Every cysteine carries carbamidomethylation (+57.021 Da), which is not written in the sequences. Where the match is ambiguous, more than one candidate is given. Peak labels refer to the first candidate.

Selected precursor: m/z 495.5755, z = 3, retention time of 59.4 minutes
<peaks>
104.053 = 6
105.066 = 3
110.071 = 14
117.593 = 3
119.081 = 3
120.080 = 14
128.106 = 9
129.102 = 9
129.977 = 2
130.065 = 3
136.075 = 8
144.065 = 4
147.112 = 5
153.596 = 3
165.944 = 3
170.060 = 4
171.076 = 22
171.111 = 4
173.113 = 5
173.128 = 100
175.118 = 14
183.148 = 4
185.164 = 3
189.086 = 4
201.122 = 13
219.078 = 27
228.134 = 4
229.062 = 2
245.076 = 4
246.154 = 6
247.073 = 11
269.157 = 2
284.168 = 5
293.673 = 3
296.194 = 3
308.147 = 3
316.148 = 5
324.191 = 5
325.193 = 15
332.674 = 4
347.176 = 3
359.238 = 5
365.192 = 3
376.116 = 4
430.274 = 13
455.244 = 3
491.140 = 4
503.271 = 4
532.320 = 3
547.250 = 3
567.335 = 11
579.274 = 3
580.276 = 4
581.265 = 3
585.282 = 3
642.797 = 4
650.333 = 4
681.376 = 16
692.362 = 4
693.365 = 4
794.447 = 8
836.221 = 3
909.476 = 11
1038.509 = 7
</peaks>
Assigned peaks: 175.118 = y1 +R | 246.154 = y2 +A | 359.238 = y3 +L | 430.274 = y4 +A | 567.335 = y5 +H | 284.168 = y5++ | 681.376 = y6 +N | 794.447 = y7 +L | 909.476 = y8 +D | 455.244 = y8++ | 1038.509 = y9 +E | 585.282 = y10++ +M | 642.797 = y11++ +D | 201.122 = b2 +SI | 316.148 = b3 +D | 332.674 = y6-NH3++ | 173.128 = a2 | 219.078 = internal-DM-CO | 228.134 = internal-LN | 245.076 = internal-ED | 247.073 = internal-DM | 365.192 = internal-LNH | 376.116 = internal-DME | 491.140 = internal-DMED | 104.053 = imm. M | 110.071 = imm. H
First choice: SIDMEDLNHALAR (0.99)
Formula: C61H101N19O22S
Calculated mass: 1483.7089 Da
Share of listed intensity explained: 62%
Bonds covered: 11 of 12
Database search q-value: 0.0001
Source protein: Sigma-54 dependent transcriptional regulator (NITMOv2_3257, A0A0K2GG98)
Organism: Nitrospira moscoviensis
Order not shown by the fragments: S1-I2

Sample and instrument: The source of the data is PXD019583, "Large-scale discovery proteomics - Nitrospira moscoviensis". Biological source: Nitrospira moscoviensis. Conditions of this sample: run type: fraction series; strain: M-1; genome: NZ_CP011801.1; material: cells; medium: NOB mineral salts medium with nitrite; setting: membrane bioreactor, steady state; extract: soluble protein fraction, high pH reversed-phase fractionated; fraction: high pH fraction 4. The digest was prepared with trypsin. Which instrument? Q Exactive.